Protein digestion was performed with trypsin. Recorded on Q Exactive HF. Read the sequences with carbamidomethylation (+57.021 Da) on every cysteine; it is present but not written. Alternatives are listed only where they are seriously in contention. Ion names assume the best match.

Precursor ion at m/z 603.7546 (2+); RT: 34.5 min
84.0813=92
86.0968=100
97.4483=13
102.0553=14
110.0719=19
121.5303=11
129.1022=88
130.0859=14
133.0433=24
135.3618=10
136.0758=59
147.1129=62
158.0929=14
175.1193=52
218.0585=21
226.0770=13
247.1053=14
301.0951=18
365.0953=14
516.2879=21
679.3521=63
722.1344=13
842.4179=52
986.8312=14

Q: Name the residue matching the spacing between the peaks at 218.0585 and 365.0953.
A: Taking the difference yields 147.0368, in agreement with methionine (M) with oxidation, residue mass 147.0354.

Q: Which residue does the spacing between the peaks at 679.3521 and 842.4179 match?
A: The interval measures 163.0658 and matches tyrosine (Y), residue mass 163.0633.

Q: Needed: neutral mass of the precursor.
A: The m/z less the proton mass (1.00728), all multiplied by 2, is 1205.495 Da.

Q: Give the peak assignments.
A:
mz,ion
175.1193,y(1) +R
516.2879,y(4) +VNQ
679.3521,y(5) +Y
842.4179,y(6) +Y
218.0585,b(2) +CG
365.0953,b(3) +M(ox)
158.0929,y(1)-NH3
301.0951,b(3)-CH4SO
133.0433,a(1)
136.0758,imm. Y

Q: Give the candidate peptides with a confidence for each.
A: CGM(ox)YYVNQR
Confidence: 99%
Runners-up: n/a

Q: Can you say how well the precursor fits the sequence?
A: Taking 603.7552 as the calculated m/z, the error equals -0.9 ppm.

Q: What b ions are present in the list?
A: b2 and b3.

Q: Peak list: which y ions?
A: y1, y4, y5 and y6.